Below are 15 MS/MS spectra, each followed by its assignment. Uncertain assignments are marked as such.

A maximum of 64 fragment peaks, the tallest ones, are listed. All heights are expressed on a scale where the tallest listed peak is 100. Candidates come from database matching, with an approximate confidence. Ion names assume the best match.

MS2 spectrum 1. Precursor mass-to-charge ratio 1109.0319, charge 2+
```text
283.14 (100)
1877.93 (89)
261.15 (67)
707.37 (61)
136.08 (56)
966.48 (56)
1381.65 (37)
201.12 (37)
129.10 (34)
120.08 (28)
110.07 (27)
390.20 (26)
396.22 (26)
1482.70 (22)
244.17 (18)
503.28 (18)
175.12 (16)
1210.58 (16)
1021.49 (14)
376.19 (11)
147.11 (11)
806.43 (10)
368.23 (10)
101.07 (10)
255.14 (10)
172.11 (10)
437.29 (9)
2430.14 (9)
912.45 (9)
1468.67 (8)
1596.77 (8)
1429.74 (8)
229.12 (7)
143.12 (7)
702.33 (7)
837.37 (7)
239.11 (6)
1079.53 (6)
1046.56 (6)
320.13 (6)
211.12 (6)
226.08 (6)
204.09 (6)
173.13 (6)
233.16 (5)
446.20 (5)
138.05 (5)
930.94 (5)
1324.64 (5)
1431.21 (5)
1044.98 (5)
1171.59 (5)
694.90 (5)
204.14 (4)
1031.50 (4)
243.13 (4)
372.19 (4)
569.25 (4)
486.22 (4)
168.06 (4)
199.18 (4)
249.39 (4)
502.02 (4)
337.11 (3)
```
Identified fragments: -
Matches: none found

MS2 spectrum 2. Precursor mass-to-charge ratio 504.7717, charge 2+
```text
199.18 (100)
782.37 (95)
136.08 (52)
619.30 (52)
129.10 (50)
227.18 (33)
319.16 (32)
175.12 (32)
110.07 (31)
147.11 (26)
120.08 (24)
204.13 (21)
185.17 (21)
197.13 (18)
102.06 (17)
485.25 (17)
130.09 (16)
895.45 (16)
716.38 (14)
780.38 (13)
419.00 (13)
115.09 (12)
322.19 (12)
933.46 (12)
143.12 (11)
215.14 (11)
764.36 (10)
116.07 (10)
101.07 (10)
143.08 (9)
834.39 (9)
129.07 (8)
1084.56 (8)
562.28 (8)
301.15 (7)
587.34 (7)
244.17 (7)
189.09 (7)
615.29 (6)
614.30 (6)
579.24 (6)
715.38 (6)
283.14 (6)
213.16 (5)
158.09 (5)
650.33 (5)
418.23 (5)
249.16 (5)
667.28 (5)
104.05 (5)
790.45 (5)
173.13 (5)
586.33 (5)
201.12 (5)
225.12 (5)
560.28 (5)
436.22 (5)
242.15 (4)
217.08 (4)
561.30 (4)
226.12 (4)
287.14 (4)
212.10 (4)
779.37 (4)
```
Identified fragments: -
Matches: unidentified

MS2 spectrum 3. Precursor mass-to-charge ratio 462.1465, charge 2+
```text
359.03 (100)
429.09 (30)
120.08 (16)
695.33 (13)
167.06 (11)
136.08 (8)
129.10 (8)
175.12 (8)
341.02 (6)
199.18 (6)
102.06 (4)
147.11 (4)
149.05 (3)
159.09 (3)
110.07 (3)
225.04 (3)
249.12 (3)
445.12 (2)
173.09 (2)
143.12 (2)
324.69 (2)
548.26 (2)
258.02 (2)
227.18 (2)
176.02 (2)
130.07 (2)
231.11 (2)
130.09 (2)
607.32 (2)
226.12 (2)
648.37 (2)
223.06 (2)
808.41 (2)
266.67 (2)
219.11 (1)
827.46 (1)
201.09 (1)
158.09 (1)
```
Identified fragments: -
Matches: unidentified

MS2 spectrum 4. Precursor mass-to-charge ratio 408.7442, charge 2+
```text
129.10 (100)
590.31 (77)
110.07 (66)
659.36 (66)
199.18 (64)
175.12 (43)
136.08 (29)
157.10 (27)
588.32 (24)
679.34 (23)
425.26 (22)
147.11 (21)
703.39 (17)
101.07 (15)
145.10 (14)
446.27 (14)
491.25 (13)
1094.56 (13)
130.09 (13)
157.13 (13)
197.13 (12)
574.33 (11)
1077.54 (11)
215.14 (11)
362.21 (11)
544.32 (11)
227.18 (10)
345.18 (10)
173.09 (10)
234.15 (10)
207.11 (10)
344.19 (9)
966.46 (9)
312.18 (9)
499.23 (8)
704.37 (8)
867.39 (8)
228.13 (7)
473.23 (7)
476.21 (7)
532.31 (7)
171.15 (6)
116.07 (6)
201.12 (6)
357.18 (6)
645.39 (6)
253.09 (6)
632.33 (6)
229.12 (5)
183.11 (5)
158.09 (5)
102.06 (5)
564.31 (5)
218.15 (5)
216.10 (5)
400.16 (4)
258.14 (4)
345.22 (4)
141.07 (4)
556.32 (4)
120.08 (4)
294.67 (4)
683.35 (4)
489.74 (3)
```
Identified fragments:
y1 +K 147.11
y2 +S 234.15
y3 +Q 362.21
y4 +E 491.25
y5 +V 590.31
b2 +LI 227.18
y1-18 129.10
y1-17 130.09
y3-18 344.19
y3-17 345.18
y4-18 473.23
a2 199.18
VEQ internal 357.18
immonium Q 101.07
immonium E 102.06
Matches:
1. LIVEQSK (very high, 98%)

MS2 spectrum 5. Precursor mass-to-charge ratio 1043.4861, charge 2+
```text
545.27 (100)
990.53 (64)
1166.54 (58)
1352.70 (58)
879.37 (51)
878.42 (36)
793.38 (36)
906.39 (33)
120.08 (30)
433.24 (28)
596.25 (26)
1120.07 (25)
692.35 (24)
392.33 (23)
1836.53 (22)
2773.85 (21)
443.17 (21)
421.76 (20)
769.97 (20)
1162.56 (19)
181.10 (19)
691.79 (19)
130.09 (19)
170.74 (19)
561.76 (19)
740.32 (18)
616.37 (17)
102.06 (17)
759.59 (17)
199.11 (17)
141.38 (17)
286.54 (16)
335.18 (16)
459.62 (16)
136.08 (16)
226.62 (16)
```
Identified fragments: -
Matches: none found

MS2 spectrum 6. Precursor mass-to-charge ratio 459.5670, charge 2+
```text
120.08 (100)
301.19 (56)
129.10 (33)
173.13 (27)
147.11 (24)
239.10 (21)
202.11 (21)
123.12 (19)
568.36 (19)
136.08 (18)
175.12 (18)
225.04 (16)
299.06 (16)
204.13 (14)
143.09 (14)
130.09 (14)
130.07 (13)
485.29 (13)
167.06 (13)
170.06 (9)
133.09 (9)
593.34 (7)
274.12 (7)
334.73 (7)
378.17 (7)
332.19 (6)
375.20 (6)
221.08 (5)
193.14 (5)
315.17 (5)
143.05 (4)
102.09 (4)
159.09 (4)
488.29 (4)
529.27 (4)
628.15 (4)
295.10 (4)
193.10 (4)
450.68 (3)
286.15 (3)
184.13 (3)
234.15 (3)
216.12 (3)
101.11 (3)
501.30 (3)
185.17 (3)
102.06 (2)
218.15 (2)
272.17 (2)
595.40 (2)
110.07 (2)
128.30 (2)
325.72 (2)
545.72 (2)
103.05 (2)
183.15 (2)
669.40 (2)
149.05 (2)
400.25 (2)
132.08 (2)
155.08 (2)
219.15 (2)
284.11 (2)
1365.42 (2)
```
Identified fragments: -
Matches: none found

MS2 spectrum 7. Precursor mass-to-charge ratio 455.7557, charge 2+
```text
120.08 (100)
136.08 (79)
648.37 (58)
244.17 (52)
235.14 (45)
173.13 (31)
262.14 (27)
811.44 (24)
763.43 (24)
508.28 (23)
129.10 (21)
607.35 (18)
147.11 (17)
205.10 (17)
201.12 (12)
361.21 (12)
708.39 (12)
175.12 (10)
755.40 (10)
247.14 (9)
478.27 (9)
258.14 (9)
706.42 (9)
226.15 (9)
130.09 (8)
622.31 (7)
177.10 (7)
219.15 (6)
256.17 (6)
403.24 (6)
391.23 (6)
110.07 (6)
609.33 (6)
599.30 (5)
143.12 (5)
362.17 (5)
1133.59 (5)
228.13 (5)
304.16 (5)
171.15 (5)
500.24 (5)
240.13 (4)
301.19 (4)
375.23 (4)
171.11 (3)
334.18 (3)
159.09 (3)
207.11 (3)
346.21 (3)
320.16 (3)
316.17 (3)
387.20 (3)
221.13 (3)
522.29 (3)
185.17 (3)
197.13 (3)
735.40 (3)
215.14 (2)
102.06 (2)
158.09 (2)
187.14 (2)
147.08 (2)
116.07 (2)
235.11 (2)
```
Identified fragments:
y1 +K 147.11
y2 +D 262.14
y3 +V 361.21
y4 +F 508.28
y5 +V 607.35
y6 +V 706.42
y7 +G 763.43
b2 +FG 205.10
b3 +V 304.16
b4 +V 403.24
y1-18 129.10
y1-17 130.09
a2 177.10
GVV internal 256.17
VVF internal 346.21
FVD internal 362.17
immonium F 120.08
Matches:
1. FGVVFVDK (very high, 99%)

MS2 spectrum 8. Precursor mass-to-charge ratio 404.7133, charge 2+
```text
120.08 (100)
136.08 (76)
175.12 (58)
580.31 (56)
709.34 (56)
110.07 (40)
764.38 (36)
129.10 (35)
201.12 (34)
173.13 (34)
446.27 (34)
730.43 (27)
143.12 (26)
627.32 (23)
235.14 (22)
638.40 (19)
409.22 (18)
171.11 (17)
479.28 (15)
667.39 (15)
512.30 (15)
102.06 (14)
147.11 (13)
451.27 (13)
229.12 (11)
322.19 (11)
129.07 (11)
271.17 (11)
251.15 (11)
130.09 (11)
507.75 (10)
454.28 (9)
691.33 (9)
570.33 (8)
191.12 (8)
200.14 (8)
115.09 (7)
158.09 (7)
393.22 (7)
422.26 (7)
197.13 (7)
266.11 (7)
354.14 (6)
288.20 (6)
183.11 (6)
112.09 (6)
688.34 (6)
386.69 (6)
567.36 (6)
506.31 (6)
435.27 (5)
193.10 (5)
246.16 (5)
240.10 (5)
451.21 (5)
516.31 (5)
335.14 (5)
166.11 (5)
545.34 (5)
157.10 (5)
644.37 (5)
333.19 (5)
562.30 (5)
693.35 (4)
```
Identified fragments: -
Matches: none found

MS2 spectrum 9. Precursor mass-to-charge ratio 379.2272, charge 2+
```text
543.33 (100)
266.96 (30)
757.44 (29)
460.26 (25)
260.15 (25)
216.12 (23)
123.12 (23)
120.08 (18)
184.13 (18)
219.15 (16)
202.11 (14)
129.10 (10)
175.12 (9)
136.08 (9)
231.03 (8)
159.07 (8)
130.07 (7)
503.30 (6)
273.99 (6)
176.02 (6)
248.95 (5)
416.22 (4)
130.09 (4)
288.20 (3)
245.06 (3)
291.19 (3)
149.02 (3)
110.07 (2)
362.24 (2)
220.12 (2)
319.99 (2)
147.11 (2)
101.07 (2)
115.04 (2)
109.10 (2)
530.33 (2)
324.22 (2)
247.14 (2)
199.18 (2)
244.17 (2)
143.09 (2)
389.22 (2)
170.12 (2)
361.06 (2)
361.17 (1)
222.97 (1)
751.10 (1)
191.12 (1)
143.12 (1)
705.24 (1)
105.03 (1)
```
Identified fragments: -
Matches: unassigned

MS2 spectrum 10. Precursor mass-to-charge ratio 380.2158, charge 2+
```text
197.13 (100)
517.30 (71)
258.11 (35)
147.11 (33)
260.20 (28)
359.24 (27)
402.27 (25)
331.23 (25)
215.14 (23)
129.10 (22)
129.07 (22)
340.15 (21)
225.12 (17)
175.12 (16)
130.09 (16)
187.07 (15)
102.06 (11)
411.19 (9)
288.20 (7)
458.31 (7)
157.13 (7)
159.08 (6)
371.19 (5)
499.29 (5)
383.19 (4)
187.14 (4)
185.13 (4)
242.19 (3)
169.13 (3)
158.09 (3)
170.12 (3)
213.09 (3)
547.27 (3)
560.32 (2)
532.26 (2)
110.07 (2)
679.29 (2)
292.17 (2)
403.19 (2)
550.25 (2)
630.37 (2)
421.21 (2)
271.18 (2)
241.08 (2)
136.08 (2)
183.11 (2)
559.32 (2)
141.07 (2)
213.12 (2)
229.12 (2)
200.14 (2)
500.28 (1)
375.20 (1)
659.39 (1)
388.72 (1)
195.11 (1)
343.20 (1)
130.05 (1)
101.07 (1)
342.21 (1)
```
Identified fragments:
y1 +K 147.11
y2 +L 260.20
y3 +A 331.23
y4 +A 402.27
y5 +D 517.30
y1-18 129.10
y1-17 130.09
y2-18 242.19
y5-18 499.29
b2-18 225.12
b3-18 340.15
b4-18 411.19
a1 102.06
a2 215.14
AL-28 internal 157.13
DA-28 internal 159.08
AL internal 185.13
DA internal 187.07
ID internal 229.12
DAA internal 258.11
IDAA internal 371.19
Matches:
1. EIDAALK (high, 95%)

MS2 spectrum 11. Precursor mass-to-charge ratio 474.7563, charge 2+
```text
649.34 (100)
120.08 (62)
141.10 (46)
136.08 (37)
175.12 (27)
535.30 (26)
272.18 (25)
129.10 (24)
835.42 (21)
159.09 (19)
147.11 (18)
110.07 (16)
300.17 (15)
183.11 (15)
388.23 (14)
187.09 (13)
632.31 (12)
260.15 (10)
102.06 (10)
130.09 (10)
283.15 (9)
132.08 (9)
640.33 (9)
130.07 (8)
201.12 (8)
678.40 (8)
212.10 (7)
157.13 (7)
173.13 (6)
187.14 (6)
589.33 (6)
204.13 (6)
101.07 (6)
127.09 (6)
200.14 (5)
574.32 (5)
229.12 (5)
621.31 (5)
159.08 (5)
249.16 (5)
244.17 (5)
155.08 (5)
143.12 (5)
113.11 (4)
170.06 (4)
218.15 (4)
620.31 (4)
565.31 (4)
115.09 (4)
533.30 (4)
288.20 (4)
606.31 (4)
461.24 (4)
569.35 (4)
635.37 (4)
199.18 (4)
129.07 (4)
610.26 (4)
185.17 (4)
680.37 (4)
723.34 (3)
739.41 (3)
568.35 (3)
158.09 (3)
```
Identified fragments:
y1 +R 175.12
y4 +GGV 388.23
y5 +F 535.30
y6 +N 649.34
y7 +W 835.42
b2 +LW 300.17
y1-17 158.09
y6-17 632.31
a2 272.18
immonium F 120.08
immonium W 159.09
Matches:
1. LWNFGGVR (high, 90%)

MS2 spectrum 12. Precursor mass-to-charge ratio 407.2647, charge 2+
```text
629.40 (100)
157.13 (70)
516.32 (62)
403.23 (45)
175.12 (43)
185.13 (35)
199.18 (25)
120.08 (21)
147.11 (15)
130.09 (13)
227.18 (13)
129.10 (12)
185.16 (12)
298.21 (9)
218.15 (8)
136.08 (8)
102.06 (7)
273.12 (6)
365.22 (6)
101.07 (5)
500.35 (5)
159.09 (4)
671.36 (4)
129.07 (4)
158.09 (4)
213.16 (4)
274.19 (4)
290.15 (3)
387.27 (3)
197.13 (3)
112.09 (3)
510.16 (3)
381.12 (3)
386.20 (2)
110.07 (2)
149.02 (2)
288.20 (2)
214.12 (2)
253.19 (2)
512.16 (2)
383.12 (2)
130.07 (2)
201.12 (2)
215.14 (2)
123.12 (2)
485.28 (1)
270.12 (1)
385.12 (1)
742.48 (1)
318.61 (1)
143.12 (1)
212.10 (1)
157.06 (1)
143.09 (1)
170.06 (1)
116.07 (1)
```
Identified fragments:
y1 +R 175.12
y2 +D 290.15
y3 +L 403.23
y4 +L 516.32
y5 +L 629.40
y6 +L 742.48
b2 +AL 185.13
b3 +L 298.21
y1-17 158.09
y2-17 273.12
y3-17 386.20
a2 157.13
LL-28 internal 199.18
LL internal 227.18
immonium R-17 112.09
Matches:
1. ALLLLDR (high, 95%)

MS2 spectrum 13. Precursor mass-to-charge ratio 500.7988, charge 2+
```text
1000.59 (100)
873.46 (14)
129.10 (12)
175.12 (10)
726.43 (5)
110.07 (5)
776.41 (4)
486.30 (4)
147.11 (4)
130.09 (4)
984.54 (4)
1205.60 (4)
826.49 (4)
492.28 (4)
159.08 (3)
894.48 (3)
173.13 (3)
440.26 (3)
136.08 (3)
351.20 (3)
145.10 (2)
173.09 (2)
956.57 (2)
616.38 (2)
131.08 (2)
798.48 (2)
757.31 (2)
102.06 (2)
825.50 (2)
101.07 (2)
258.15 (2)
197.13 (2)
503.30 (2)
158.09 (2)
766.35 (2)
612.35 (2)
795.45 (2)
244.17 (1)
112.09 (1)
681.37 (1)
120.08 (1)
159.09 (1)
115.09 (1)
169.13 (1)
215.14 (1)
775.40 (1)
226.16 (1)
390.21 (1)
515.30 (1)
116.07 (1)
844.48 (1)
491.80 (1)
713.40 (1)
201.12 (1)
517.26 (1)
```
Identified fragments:
y1 +R 175.12
y4 +PTL 486.30
b2 +SA 159.08
b3 +V 258.15
b5 +TR 515.30
b6 +P 612.35
b7 +T 713.40
b8 +L 826.49
y1-17 158.09
y6-17 726.43
y7-17 825.50
a2 131.08
a8 798.48
precursor-18^2 491.80
immonium R-17 112.09
Matches:
1. SAVTRPTLR (high, 85%)

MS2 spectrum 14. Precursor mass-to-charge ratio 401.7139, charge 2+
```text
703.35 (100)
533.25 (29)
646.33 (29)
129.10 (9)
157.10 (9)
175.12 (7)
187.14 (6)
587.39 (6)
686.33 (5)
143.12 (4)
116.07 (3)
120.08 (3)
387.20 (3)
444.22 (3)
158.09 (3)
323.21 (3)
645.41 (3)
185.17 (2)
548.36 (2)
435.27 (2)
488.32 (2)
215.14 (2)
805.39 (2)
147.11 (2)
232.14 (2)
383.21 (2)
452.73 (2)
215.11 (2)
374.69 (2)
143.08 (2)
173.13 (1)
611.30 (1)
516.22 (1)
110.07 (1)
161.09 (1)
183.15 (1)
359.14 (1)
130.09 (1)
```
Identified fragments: -
Matches: unidentified

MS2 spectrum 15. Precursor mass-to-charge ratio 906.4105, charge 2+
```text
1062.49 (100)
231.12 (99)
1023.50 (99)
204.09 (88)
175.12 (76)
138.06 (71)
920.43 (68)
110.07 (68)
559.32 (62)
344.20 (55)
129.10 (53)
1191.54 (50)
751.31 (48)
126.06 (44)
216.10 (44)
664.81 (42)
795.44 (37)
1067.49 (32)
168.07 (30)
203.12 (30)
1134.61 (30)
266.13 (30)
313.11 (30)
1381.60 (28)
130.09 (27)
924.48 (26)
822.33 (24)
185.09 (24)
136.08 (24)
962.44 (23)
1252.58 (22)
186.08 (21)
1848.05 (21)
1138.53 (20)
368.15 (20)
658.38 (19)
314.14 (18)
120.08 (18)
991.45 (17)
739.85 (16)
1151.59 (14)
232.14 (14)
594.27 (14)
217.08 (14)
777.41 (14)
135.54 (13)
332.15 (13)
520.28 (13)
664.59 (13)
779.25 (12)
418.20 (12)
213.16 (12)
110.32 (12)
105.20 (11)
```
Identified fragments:
y1 +R 175.12
y9 1067.49
y10 +A 1138.53
y11 +N 1252.58
y12 +E 1381.60
b3 +TTE 332.15
b2-18 185.09
b3-18 314.14
immonium F 120.08
Matches:
1. TTEVENANC(cam)ATDLAFR (high, 90%)

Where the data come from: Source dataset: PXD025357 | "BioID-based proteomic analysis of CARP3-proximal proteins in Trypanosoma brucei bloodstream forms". Sample organism: Trypanosoma brucei. The protease used was trypsin. Spectrometer: Q Exactive. These are deconvoluted peaks, so an ion of higher charge, the precursor included, can appear at its 1+ m/z.